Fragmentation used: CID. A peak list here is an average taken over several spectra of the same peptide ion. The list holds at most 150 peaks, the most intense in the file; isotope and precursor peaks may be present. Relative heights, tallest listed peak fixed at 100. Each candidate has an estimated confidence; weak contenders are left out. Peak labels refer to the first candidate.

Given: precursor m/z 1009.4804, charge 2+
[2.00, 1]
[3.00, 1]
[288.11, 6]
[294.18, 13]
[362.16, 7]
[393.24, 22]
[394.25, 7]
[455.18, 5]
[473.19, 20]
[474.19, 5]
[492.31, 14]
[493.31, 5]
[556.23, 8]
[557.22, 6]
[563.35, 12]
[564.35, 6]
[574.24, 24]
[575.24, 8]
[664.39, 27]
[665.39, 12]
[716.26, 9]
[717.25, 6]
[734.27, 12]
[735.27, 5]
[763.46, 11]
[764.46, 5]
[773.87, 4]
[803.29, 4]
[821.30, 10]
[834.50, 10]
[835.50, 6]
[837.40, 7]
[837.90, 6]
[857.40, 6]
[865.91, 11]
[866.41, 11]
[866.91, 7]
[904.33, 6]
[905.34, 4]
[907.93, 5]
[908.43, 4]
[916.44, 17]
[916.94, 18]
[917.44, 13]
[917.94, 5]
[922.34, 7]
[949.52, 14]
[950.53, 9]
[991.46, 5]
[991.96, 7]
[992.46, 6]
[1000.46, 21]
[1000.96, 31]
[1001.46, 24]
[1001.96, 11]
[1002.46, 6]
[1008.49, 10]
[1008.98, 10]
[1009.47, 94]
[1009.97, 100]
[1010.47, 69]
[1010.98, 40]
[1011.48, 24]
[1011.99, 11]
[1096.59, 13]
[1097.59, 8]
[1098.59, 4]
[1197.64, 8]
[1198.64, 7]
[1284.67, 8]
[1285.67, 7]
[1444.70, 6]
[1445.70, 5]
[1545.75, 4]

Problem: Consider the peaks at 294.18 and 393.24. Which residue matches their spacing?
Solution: The residue mass of valine (V) is 99.07, which matches the gap of 99.06.

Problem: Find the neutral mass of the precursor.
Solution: 2016.946 Da, from (m/z − 1.00728) × 2.

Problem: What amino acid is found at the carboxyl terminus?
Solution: Lysine, symbol K.

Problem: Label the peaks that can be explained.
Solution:
y(2)+ +FK: 294.18
y(3)+ +V: 393.24
y(4)+ +V: 492.31
y(5)+ +A: 563.35
y(6)+ +T: 664.39
y(7)+ +V: 763.46
y(8)+ +A: 834.50
y(9)+ +D: 949.52
y(10)+ +F: 1096.59
y(11)+ +T: 1197.64
y(12)+ +S: 1284.67
y(13)+ +C(cam): 1444.70
y(14)+ +T: 1545.75
y(15)++ +Q: 837.40
y(16)++ +G: 865.91
y(17)++ +T: 916.44
b(3)+ +DAT: 288.11
b(5)+ +GQ: 473.19
b(6)+ +T: 574.24
b(7)+ +C(cam): 734.27
b(8)+ +S: 821.30
b(9)+ +T: 922.34
y(16)-NH3++: 857.40
y(17)-NH3++: 907.93
b(5)-H2O+: 455.18
b(6)-H2O+: 556.23
b(6)-NH3+: 557.22
b(7)-H2O+: 716.26
b(8)-H2O+: 803.29
b(9)-H2O+: 904.33
parent-H2O++: 1000.46
parent-NH3++: 1000.96
parent++: 1009.47
y(3)+ M+1: 394.25
b(5)+ M+1: 474.19
y(4)+ M+1: 493.31
y(5)+ M+1: 564.35
b(6)+ M+1: 575.24
y(6)+ M+1: 665.39
b(7)-H2O+ M+1: 717.25
b(7)+ M+1: 735.27
y(7)+ M+1: 764.46
y(8)+ M+1: 835.50
y(15)++ M+1: 837.90
y(16)++ M+1: 866.41
y(16)++ M+2: 866.91
b(9)-H2O+ M+1: 905.34
y(17)-NH3++ M+1: 908.43
y(17)++ M+1: 916.94
y(17)++ M+2: 917.44
y(17)++ M+3: 917.94
y(9)+ M+1: 950.53
parent-NH3++ M+1: 1001.46
parent-NH3++ M+2: 1001.96
parent-NH3++ M+3: 1002.46
parent++ M+1: 1009.97
parent++ M+2: 1010.47
parent++ M+3: 1010.98
y(10)+ M+1: 1097.59
y(10)+ M+2: 1098.59
y(11)+ M+1: 1198.64
y(12)+ M+1: 1285.67
y(13)+ M+1: 1445.70

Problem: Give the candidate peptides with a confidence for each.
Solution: DATGQTC(cam)STFDAVTAVVFK
P(correct): 99%

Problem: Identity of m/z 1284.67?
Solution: The m/z 1284.67 peak is y(12)+, meaning the last 12 residues (STFDAVTAVVFK), charge 1+.